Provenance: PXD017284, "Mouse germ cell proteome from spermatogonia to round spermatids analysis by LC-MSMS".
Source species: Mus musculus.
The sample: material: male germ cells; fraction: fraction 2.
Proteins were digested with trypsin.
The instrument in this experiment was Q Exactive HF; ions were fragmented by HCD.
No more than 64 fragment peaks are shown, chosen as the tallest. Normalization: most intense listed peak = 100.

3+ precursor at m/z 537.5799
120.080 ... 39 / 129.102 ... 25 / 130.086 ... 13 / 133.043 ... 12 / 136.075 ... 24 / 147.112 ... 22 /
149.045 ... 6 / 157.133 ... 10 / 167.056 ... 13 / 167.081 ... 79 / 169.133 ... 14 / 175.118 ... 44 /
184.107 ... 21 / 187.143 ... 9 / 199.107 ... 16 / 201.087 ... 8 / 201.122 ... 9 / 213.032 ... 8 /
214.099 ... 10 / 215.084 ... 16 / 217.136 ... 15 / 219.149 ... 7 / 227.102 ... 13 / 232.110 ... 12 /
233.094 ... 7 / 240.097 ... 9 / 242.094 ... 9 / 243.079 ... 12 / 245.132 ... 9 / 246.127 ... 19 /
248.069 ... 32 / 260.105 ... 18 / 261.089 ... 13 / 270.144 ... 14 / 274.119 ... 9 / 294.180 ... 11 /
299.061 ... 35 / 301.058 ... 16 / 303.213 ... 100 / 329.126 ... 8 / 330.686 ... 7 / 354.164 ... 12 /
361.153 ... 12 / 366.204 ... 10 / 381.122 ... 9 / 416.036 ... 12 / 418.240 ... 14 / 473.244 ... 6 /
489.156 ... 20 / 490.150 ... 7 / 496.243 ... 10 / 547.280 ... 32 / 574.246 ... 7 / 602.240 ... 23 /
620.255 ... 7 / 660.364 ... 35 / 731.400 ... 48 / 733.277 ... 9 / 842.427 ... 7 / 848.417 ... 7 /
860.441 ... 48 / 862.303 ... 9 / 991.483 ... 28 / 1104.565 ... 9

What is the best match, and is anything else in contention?
1) QMSC[Carbamidomethyl]LMEALEDKR, 0.99

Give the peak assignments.
175.118 → y1+
303.213 → y2+
418.240 → y3+
547.280 → y4+
660.364 → y5+
330.686 → y5++
731.400 → y6+
366.204 → y6++
860.441 → y7+
991.483 → y8+
496.243 → y8++
1104.565 → y9+
260.105 → b2+
620.255 → b5+
842.427 → y7-H2O+
242.094 → b2-H2O+
243.079 → b2-NH3+
329.126 → b3-H2O+
489.156 → b4-H2O+
602.240 → b5-H2O+
733.277 → b6-H2O+
232.110 → a2+
201.087 → internal-EA
217.136 → internal-LM-CO
233.094 → internal-ME-CO
245.132 → internal-LM
246.127 → internal-C[Carbamidomethyl]L-CO
248.069 → internal-SC[Carbamidomethyl]
261.089 → internal-ME
274.119 → internal-C[Carbamidomethyl]L
361.153 → internal-SC[Carbamidomethyl]L
133.043 → C(cam) immonium